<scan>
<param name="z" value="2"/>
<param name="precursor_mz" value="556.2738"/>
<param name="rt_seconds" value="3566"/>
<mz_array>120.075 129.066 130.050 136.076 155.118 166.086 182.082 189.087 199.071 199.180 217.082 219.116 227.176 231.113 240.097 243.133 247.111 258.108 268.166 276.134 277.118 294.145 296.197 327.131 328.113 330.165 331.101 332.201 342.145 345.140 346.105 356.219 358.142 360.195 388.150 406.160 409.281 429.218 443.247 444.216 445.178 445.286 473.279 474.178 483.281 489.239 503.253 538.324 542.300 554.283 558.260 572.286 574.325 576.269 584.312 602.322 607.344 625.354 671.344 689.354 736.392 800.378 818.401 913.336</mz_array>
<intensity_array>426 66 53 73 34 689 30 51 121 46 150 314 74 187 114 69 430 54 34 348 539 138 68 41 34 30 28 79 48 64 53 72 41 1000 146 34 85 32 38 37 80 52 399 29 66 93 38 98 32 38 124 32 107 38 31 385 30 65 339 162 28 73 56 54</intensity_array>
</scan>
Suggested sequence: M[+15.9949]VLLESEQF (firm, 99%)
Modifications: oxidation on M1; Molecular formula: C49H78N10O17S; Error: +5.7 ppm; Matched intensity: 75%; Source protein: Signal recognition particle 14 kDa protein (SRP14, P37108); Observed mass: 1110.533 Da; Stretches of unproven order: M1-V2
Interpreted peaks: 166.086 y1; 189.087 int ES-CO; 199.071 int ES-H2O; 199.180 int LL-CO; 217.082 int ES; 219.116 a2; 227.176 int LL; 240.097 int EQ-H2O; 243.133 int LE; 247.111 b2; 258.108 int EQ; 276.134 y2-H2O; 277.118 y2-NH3; 294.145 y2; 296.197 b3-CH4SO; 327.131 int SEQ-H2O; 330.165 int LES; 332.201 a3; 345.140 int SEQ; 356.219 int LLE; 360.195 b3; 406.160 y3-NH3; 409.281 b4-CH4SO; 443.247 int LLES; 445.286 a4; 473.279 b4; 538.324 b5-CH4SO; 574.325 a5; 584.312 b5-H2O; 602.322 b5; 625.354 b6-CH4SO; 671.344 b6-H2O; 689.354 b6; 818.401 b7

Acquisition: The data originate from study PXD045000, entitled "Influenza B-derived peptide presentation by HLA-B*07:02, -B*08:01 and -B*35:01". Material from Homo sapiens was analysed. The peptides were analyzed without enzymatic digestion. Instrument of acquisition: Q Exactive.